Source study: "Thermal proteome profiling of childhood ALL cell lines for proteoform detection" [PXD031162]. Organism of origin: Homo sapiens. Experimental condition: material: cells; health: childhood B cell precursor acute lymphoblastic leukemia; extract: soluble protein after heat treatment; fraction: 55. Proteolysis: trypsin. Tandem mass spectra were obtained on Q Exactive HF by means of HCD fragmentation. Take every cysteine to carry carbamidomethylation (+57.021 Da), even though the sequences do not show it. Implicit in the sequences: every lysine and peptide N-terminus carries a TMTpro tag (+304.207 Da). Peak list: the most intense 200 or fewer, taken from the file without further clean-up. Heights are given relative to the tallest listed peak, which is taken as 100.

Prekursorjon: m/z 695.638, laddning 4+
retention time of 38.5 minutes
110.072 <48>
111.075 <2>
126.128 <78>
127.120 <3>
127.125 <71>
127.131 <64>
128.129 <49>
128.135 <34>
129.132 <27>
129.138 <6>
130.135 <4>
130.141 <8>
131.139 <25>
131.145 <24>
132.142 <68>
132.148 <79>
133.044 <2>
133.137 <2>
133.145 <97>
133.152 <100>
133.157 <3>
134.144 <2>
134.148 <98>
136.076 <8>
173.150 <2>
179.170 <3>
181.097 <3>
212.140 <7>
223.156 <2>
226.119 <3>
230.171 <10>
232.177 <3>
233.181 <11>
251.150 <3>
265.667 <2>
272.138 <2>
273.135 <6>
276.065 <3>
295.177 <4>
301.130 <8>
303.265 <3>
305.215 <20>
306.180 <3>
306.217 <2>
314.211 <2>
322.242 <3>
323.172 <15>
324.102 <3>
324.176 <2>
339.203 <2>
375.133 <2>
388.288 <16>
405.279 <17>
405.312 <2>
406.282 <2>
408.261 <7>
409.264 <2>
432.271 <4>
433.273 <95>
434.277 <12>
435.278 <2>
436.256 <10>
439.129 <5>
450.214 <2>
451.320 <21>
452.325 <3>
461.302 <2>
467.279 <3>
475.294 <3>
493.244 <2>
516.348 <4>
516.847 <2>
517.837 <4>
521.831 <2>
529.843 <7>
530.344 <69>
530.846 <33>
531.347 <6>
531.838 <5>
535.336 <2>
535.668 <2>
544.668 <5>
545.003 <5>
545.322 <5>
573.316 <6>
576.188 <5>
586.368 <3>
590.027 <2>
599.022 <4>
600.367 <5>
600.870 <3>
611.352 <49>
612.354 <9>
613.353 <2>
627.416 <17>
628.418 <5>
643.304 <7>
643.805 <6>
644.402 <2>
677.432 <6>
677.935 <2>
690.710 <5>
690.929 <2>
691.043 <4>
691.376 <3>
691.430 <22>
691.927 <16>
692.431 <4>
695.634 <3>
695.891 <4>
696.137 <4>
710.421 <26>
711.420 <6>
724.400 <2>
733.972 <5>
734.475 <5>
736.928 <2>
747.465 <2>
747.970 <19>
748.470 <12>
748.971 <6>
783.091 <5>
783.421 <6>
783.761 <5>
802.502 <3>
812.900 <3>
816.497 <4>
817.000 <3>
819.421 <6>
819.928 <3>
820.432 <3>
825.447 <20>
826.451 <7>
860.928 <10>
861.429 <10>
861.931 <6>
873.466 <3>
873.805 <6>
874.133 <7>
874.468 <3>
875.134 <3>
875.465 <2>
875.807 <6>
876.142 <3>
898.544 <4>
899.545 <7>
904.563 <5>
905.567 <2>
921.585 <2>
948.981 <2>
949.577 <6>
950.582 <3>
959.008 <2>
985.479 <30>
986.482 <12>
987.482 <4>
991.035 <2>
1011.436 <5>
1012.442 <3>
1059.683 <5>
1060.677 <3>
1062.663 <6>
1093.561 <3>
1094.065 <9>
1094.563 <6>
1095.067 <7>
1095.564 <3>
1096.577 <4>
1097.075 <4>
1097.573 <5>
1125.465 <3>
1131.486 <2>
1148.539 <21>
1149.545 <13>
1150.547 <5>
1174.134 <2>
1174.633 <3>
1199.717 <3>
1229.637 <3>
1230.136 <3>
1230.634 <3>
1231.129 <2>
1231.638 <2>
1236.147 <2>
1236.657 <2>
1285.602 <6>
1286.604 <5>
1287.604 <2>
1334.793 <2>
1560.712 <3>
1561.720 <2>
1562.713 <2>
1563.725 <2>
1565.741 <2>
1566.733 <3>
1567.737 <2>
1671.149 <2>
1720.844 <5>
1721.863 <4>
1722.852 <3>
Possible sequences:
  QPPKPPQIHYCDVCK (very strong)
PTMs: only the fixed ones
Elemental formula: C106[13C]21H202N26[15N]6O32S2
Explained intensity: 83%
Bond coverage: 10 of 14
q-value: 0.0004
Source protein: Zinc finger RNA-binding protein (ZFR, Q96KR1)
Observed mass: 2778.523 Da
Ion assignments:
110.072: imm(H)
111.075: imm(H) M+1
126.128: reporter ion
127.120: reporter ion
127.125: reporter ion
127.131: reporter ion
128.129: reporter ion
128.135: reporter ion
129.132: reporter ion
129.138: reporter ion
130.135: reporter ion
130.141: reporter ion
131.139: reporter ion
131.145: reporter ion
132.142: reporter ion
132.148: reporter ion
133.044: imm(C(cam))
133.137: reporter ion
133.145: reporter ion
133.152: reporter ion
133.157: reporter ion
134.144: reporter ion
134.148: reporter ion
136.076: imm(Y)
223.156: int IH-CO
226.119: int PQ
251.150: int IH
273.135: int HY-CO
276.065: int CD
301.130: int HY
305.215: cleaved tag
306.180: y2^2
306.217: cleaved tag M+1
323.172: int PPQ
324.102: int YC
324.176: int PPQ M+1
339.203: int PQI
375.133: int CDV
405.279: a1
406.282: a1 M+1
433.273: b1
434.277: b1 M+1
435.278: b1 M+2
436.256: int PPQI
439.129: int YCD
451.320: y1
452.325: y1 M+1
493.244: y5^2
521.831: b4-NH3^2
530.344: b4^2
530.846: b4^2 M+1
531.347: b4^2 M+2
544.668: b9^3
545.003: b9^3 M+1
573.316: int PPQIH
576.188: int HYCD
599.022: b10^3
611.352: y2
612.354: y2 M+1
613.353: y2 M+2
627.416: int PPK
628.418: int PPK M+1
643.304: y7^2
643.805: y7^2 M+1
690.710: b12^3
691.043: b12^3 M+1
691.376: b12^3 M+2
691.430: b7^2
691.927: b7^2 M+1
692.431: b7^2 M+2
695.634: precursor^4
695.891: precursor^4 M+1
696.137: precursor^4 M+2
710.421: y3
711.420: y3 M+1
747.970: b8^2
748.470: b8^2 M+1
748.971: b8^2 M+2
783.091: y14^3
783.421: y14^3 M+1
783.761: y14^3 M+2
816.497: b9^2
817.000: b9^2 M+1
825.447: y4
826.451: y4 M+1
860.928: y11^2
861.429: y11^2 M+1
861.931: y11^2 M+2
949.577: int PPKPPQ
950.582: int PPKPPQ M+1
985.479: y5
986.482: y5 M+1
987.482: y5 M+2
1059.683: b4
1060.677: b4 M+1
1148.539: y6
1149.545: y6 M+1
1150.547: y6 M+2
1174.134: y14^2
1174.633: y14^2 M+1
1285.602: y7
1286.604: y7 M+1
1287.604: y7 M+2
1720.844: y11